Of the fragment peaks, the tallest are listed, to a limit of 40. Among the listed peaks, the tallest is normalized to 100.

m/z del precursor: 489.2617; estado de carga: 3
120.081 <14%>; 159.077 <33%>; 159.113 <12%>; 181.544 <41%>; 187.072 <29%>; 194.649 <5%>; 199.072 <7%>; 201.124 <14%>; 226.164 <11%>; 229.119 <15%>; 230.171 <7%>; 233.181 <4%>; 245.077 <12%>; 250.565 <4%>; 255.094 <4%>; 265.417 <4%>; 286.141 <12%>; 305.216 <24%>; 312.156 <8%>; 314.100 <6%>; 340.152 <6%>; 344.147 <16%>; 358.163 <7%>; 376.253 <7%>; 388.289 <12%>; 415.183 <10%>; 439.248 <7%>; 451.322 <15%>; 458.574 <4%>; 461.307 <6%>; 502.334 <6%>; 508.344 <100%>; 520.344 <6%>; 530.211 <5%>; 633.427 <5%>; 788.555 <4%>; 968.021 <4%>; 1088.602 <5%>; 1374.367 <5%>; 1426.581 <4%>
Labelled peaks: 451.322 [y(1) +K(+304.21)], 226.164 [y(1)^2+], 508.344 [y(2) +G], 187.072 [b(2) +DA], 286.141 [b(3) +V], 415.183 [b(4) +E], 530.211 [b(5) +D], 159.077 [a(2)], 201.124 [int(VE-CO)], 229.119 [int(VE)], 245.077 [int(ED)], 340.152 [int(EDL-H2O)], 344.147 [int(VED)], 358.163 [int(EDL)], 305.216 [intact tag]
Hits: {"DAVEDLESVGK(+304.21)": "99%"}
PTMs: a TMTpro tag on K11
Bond coverage: 6 of 10
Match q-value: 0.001
Source protein: Dermcidin (DCD, P81605)
Taxon: Homo sapiens
Neutral mass: 1464.763 Da
Residues the ladder does not order: D1-A2, L6-V9

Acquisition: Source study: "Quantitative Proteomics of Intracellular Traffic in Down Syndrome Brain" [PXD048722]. The material is from Mus musculus. Cortex synaptic (Triton-insoluble) fraction; urea/thiourea extraction, barocycler trypsin digestion, TMTpro 16plex labelling, high-pH reversed-phase fractionation with concatenation; nanoLC C18 on Orbitrap Eclipse with FAIMS (CV -45/-60/-75), HCD MS2. Sample conditions: strain: Ts65Dn x B6C3F1 offspring; material: cerebral cortex synaptic fraction; extract: Triton-insoluble synaptic fraction. enzyme=trypsin.